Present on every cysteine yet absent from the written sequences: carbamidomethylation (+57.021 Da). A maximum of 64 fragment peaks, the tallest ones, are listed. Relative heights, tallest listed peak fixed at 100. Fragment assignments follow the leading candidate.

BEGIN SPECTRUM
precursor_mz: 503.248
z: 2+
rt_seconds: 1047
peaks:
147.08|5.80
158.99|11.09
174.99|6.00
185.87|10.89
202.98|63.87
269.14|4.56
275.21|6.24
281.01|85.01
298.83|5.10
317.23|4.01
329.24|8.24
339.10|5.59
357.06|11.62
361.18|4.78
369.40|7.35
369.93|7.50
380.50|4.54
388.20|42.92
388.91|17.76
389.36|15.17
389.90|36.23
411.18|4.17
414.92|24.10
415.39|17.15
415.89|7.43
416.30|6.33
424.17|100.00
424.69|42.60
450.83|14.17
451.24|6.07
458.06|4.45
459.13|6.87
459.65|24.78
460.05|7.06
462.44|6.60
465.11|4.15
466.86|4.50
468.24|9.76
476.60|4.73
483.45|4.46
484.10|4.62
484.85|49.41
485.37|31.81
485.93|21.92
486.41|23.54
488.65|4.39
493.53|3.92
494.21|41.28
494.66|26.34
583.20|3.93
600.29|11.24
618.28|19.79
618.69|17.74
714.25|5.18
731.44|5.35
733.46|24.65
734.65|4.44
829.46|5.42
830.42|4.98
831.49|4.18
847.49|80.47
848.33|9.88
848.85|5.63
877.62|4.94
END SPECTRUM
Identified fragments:
- y7^2+, 424.17
- y7, 847.49
- b4 or y3, 388.20
- p-H2O^2+, 494.21
- y8^2+, 459.65
- y6, 733.46
- b6 or y5, 618.28
- y7-H2O^2+, 415.39
- y8-H2O^2+, 450.83
- b6-H2O, 600.29
- b2, 158.99
- y7 isotope, 848.33
- y2, 275.21
- y1, 147.08
- y7-H2O, 829.46
- b7, 731.44
- b7-NH3, 714.25
- y6 isotope, 734.65
Peptide: SANDDDLKK
ID confidence: 99%
Mods: none
Elemental formula: C40H68N12O18
Monoisotopic mass: 1004.4775 Da
Explained intensity: 40%
Bonds covered: 5 of 8
From protein: (thale cress) hypothetical protein (At4g28480, A0A178V4Q1)

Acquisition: Species sampled: Arabidopsis thaliana. Peptides were produced with trypsin as the protease. Mass spectrometer: Orbitrap Fusion. Fragmentation method: CID. Fragment tolerance: 0.5 m/z.